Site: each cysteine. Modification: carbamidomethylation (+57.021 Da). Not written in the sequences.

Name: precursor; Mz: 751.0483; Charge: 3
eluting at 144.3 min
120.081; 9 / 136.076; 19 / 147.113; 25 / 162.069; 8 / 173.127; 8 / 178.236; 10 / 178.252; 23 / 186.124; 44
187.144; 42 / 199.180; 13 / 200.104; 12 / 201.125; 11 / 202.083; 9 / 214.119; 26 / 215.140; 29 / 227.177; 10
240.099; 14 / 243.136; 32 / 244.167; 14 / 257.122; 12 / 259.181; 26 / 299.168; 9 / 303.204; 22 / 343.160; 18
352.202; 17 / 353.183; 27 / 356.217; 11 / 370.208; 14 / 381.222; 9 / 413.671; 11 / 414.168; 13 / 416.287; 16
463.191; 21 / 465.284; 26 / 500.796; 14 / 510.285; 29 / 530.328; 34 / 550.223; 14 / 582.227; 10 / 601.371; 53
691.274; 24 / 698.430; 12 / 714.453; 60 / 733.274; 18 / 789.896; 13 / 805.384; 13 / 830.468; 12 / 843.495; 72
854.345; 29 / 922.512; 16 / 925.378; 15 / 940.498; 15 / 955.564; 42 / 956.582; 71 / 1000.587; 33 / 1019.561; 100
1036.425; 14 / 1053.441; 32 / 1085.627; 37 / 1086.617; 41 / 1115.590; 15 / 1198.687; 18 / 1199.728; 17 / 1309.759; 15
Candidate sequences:
1. NVESM(+15.99)NYAQIELELANLGVK (99%)
Modifications: oxidation on M5
Chemical formula: C97H159N25O34S
Calculated mass: 2250.1202 Da
Mass error: +1.3 ppm
Taxon: Caenorhabditis elegans
Interpreted peaks:
147.113,y1
303.204,y3
416.287,y4
530.328,y5
601.371,y6
714.453,y7
843.495,y8
956.582,y9
1085.627,y10
214.119,b2
343.160,b3
691.274,b6
854.345,b7
925.378,b8
1053.441,b9
1309.759,y12-NH3
1036.425,b9-NH3
186.124,a2
200.104,internal AQ
215.140,internal IE-CO
243.136,internal IE
356.217,internal IEL
463.191,internal VESM(+15.99)
136.076,immonium Y

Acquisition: The sample is from Caenorhabditis elegans. Sample details: material: whole body; genotype: wild type; treatment: Escherichia coli OP50 (control); time: 12 h post L4 (young adult); medium: peptone-free medium plates. The proteins were cleaved with trypsin. Spectra were recorded on Orbitrap Fusion Lumos using HCD fragmentation.